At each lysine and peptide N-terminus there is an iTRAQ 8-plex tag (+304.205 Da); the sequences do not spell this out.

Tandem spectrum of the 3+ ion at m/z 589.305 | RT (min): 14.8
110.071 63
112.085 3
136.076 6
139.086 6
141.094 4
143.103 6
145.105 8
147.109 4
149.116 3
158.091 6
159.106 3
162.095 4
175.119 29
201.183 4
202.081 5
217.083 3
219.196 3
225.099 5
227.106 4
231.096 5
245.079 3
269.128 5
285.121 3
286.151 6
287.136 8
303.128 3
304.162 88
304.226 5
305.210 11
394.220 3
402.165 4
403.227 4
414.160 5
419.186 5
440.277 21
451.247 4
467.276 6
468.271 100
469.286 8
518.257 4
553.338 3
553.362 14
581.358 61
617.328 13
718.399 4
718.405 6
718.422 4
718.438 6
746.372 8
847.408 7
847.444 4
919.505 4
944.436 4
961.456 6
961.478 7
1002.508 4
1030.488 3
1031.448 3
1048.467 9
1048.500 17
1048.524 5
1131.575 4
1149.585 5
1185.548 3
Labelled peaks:
imm(H) 110.071
imm(R-NH3) 112.085
imm(Y) 136.076
y1-NH3 158.091
y1 175.119
int SN 202.081
int DE-CO 217.083
int HS 225.099
int TE 231.096
int DE 245.079
int SNT-H2O 285.121
y2-H2O 286.151
y2-NH3 287.136
int SNT 303.128
y2 304.162
cleaved tag 305.210
b4-H2O++ 394.220
y3-NH3 402.165
b4++ 403.227
y3 419.186
a1 440.277
b5-H2O++ 451.247
b1 468.271
y4 518.257
a2 553.362
b2 581.358
y5 617.328
b3 718.422
y6 746.372
y7 847.408
b5 919.505
y8-NH3 944.436
y8 961.456
b6-H2O 1002.508
y9-H2O 1030.488
y9-NH3 1031.448
y9 1048.500
b7-H2O 1131.575
b7 1149.585
y10 1185.548
First choice: YIHSNTEVVDER - 99%
Intensity explained: 82%
Bonds covered: 11 of 11
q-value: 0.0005
Protein: Peptidase M42 (TEU_11085, A0A097QWK7)
Protein positions: 316-327
Neutral mass: 1764.893 Da
Order not fixed by the main ion series: none

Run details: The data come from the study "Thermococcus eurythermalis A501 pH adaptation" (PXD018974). The sample originates from Thermococcus eurythermalis. Experimental condition: strain: A501; material: cells; medium: Thermococcales rich medium; time: mid-exponential phase; mixed conditions: pH 4, pH 7 (control), pH 9; genome: CP008887-CP008888. The proteins underwent trypsin digestion. Instrument used: TripleTOF 5600.